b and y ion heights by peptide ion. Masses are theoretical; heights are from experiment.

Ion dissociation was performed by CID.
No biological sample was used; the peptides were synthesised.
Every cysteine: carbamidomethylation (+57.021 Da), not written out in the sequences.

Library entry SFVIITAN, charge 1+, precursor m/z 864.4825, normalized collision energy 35
334.176 ... 8 (b3)
418.230 ... 15 (y4)
447.260 ... 33 (b4)
531.314 ... 4 (y5)
560.344 ... 62 (b5)
630.382 ... 6 (y6)
661.392 ... 52 (b6)
732.429 ... 100 (b7)
777.451 ... 2 (y7)

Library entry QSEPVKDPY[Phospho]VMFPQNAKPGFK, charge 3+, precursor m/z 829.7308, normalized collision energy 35
294.181 ... 1 (y2)
345.140 ... 1 (b3)
351.203 ... 1 (y3)
381.219 ... 3 (y7²⁺)
441.222 ... 2 (b8²⁺)
442.193 ... 1 (b4)
445.248 ... 4 (y8²⁺)
448.255 ... 47 (y4)
493.775 ... 100 (y9²⁺)
541.262 ... 4 (b5)
567.309 ... 48 (y10²⁺)
576.350 ... 9 (y5)
612.271 ... 1 (b10²⁺)
632.829 ... 7 (y11²⁺)
647.388 ... 8 (y6)
669.357 ... 9 (b6)
677.791 ... 3 (b11²⁺)
682.363 ... 6 (y12²⁺)
761.430 ... 15 (y7)
784.384 ... 6 (b7)
799.852 ... 5 (b13²⁺)
803.878 ... 8 (y13²⁺)
852.404 ... 64 (y14²⁺)
863.881 ... 1 (b14²⁺)
889.489 ... 8 (y8)
909.918 ... 18 (y15²⁺)
956.421 ... 2 (b16²⁺)
973.965 ... 8 (y16²⁺)
986.542 ... 56 (y9)
1023.500 ... 6 (y17²⁺)
1072.026 ... 12 (y18²⁺)
1133.610 ... 9 (y10)
1171.040 ... 3 (b20²⁺)
1180.063 ... 1 (y20²⁺)
1264.651 ... 2 (y11)
1501.643 ... 1 (b12)

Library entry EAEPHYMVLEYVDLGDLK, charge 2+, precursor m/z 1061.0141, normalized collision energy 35
375.224 ... 1 (y3)
432.245 ... 5 (y4)
545.329 ... 24 (y5)
564.241 ... 3 (b5)
660.356 ... 13 (y6)
681.805 ... 5 (b11²⁺)
727.305 ... 9 (b6)
759.425 ... 8 (y7)
847.927 ... 9 (y14²⁺)
858.345 ... 8 (b7)
896.453 ... 100 (y15²⁺)
922.488 ... 21 (y8)
931.419 ... 2 (b16²⁺)
957.413 ... 14 (b8)
960.974 ... 2 (y16²⁺)
987.961 ... 1 (b17²⁺)
996.493 ... 9 (y17²⁺)
1051.531 ... 28 (y9)
1070.498 ... 6 (b9)
1164.615 ... 34 (y10)
1199.540 ... 11 (b10)
1263.683 ... 23 (y11)
1362.604 ... 6 (b11)
1394.724 ... 37 (y12)
1461.672 ... 7 (b12)
1557.787 ... 25 (y13)
1576.699 ... 13 (b13)
1689.783 ... 4 (b14)
1694.846 ... 3 (y14)
1746.804 ... 1 (b15)
1791.899 ... 4 (y15)
1861.831 ... 9 (b16)
1974.915 ... 2 (b17)

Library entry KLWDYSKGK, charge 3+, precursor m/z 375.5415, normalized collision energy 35
147.113 ... 1 (y1)
204.134 ... 5 (y2)
210.134 ... 4 (y4²⁺)
242.186 ... 2 (b2)
272.150 ... 4 (b4²⁺)
291.666 ... 93 (y5²⁺)
332.229 ... 8 (y3)
349.179 ... 4 (y6²⁺)
397.198 ... 1 (b6²⁺)
419.261 ... 29 (y4)
442.219 ... 40 (y7²⁺)
489.756 ... 16 (b8²⁺)
498.761 ... 100 (y8²⁺)
543.293 ... 30 (b4)
582.325 ... 8 (y5)
697.352 ... 17 (y6)
706.356 ... 1 (b5)
883.431 ... 1 (y7)

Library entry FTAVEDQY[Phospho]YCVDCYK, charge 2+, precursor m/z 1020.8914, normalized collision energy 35
310.176 ... 5 (y2)
320.160 ... 2 (b3)
419.229 ... 11 (b4)
470.207 ... 29 (y3)
504.202 ... 2 (y7²⁺)
548.271 ... 14 (b5)
585.234 ... 82 (y4)
625.717 ... 1 (y8²⁺)
663.298 ... 16 (b6)
684.302 ... 30 (y5)
689.746 ... 4 (y9²⁺)
747.259 ... 8 (y10²⁺)
791.357 ... 13 (b7)
811.781 ... 7 (y11²⁺)
844.333 ... 72 (y6)
861.315 ... 40 (y12²⁺)
896.833 ... 50 (y13²⁺)
947.357 ... 14 (y14²⁺)
1007.396 ... 100 (y7)
1034.387 ... 14 (b8)
1197.450 ... 24 (b9)
1250.426 ... 77 (y8)
1357.481 ... 10 (b10)
1378.484 ... 32 (y9)
1456.549 ... 33 (b11)
1493.511 ... 100 (y10)
1571.576 ... 22 (b12)
1622.554 ... 54 (y11)
1721.622 ... 9 (y12)
1731.607 ... 8 (b13)
1792.659 ... 3 (y13)
1894.670 ... 6 (b14)

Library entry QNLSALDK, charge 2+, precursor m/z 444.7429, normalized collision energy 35
147.113 ... 8 (y1)
243.109 ... 7 (b2)
262.140 ... 41 (y2)
323.692 ... 7 (y6²⁺)
356.193 ... 5 (b3)
375.224 ... 46 (y3)
380.714 ... 5 (y7²⁺)
533.293 ... 100 (y5)
627.346 ... 1 (b6)
646.377 ... 25 (y6)
742.373 ... 3 (b7)
760.420 ... 4 (y7)

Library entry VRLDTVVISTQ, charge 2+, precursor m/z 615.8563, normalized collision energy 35
248.124 ... 8 (y2)
335.156 ... 29 (y3)
369.261 ... 1 (b3)
392.240 ... 2 (b7²⁺)
448.240 ... 24 (y4)
484.288 ... 4 (b4)
492.298 ... 2 (b9²⁺)
542.822 ... 5 (b10²⁺)
547.309 ... 14 (y5)
566.322 ... 1 (y10²⁺)
585.336 ... 3 (b5)
646.377 ... 2 (y6)
684.404 ... 19 (b6)
747.425 ... 2 (y7)
783.472 ... 46 (b7)
896.556 ... 100 (b8)
975.536 ... 1 (y9)
983.588 ... 18 (b9)
1084.636 ... 24 (b10)

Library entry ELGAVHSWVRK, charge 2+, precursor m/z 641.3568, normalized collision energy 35
303.214 ... 7 (y2)
371.193 ... 7 (b4)
402.282 ... 14 (y3)
406.730 ... 14 (y6²⁺)
456.264 ... 21 (y7²⁺)
491.783 ... 7 (y8²⁺)
520.293 ... 57 (y9²⁺)
568.304 ... 86 (b10²⁺)
576.835 ... 36 (y10²⁺)
588.362 ... 21 (y4)
607.320 ... 21 (b6)
675.394 ... 50 (y5)
694.352 ... 7 (b7)
812.453 ... 100 (y6)
911.521 ... 21 (y7)
979.500 ... 14 (b9)
1039.580 ... 14 (y9)
1135.601 ... 14 (b10)